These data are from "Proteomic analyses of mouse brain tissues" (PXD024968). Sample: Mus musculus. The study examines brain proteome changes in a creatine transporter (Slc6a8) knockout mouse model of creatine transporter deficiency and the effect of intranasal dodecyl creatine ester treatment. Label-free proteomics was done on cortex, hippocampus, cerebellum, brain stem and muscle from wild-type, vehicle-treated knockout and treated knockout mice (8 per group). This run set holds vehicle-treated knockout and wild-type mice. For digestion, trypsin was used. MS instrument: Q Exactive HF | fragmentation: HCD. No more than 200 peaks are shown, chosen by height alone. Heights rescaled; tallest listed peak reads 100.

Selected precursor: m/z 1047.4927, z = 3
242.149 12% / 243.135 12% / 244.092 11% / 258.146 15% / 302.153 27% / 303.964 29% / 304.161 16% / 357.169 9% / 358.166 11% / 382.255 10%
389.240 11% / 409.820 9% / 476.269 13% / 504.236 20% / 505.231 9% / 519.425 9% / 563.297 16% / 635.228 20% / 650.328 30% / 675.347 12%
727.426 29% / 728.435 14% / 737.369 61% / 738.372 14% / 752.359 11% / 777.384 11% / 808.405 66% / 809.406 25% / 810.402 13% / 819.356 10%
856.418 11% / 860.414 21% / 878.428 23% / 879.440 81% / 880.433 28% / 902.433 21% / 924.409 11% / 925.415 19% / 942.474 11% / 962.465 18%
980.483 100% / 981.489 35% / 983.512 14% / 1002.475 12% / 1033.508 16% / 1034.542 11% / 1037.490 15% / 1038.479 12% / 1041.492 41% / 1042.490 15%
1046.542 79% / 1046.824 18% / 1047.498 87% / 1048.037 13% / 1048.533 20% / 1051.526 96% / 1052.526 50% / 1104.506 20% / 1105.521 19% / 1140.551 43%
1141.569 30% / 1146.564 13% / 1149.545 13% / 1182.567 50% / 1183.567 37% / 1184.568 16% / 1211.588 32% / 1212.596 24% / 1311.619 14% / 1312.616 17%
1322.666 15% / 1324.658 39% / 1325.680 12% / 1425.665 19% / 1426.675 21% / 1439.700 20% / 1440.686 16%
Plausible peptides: none found
Measured neutral mass: 3139.456 Da